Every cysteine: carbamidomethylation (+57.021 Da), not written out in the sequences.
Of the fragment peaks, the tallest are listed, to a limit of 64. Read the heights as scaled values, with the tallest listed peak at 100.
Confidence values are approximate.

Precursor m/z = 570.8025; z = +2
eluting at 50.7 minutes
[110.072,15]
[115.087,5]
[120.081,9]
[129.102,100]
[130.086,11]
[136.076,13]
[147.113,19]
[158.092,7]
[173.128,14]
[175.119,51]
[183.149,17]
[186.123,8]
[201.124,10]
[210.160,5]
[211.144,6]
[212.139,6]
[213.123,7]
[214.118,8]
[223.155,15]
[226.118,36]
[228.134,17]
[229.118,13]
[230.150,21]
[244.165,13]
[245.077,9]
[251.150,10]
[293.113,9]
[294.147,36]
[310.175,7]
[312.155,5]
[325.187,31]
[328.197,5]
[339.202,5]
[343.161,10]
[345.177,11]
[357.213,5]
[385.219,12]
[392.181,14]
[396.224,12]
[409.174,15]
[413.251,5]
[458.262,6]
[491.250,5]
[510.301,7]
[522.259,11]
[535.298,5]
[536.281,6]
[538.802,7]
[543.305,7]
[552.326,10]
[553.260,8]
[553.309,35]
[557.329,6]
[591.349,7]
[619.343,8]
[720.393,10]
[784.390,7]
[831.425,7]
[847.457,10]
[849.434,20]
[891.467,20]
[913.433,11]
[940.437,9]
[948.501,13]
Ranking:
1. KVEYVIN[Deamidated]M[Oxidation]K (very high)
Modifications: deamidation on N7 and oxidation on M8 | Elemental formula: C51H85N11O16S | Calculated monoisotopic mass: 1139.5896 Da | Mass error: +0.7 ppm | Cleavages seen: 6 of 8
Assignments: 129.10: y1-H2O; 294.15: y2; 230.15: y2-CH4SO; 849.43: y7-CH4SO; 147.11: y1; 409.17: y3; 948.50: y8-CH4SO; 136.08: imm(Y); 130.09: y1-NH3; 522.26: y4; 345.18: y3-CH4SO; 913.43: y7; 720.39: y6-CH4SO; 847.46: b7; 619.34: b5; 310.18: b5++; 538.80: parent-CH4SO++; 591.35: a5; 784.39: y6; 458.26: y4-CH4SO; 557.33: y5-CH4SO; 211.14: b2-NH3; 339.20: b3-H2O; 357.21: b3; 210.16: b2-H2O

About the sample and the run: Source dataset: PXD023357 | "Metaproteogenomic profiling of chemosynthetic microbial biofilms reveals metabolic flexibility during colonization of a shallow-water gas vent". Recorded for this sample: organism: microbial mat metagenome (Epsilon- and Gammaproteobacteria); material: filamentous microbial biofilm; setting: shallow-water marine gas vent, about 3 m depth; extract: total protein, Laemmli buffer and urea, in-gel trypsin digest; method: label-free nanoLC-MS/MS, C18, Q Exactive HF, data-dependent acquisition. The proteins had been digested by trypsin.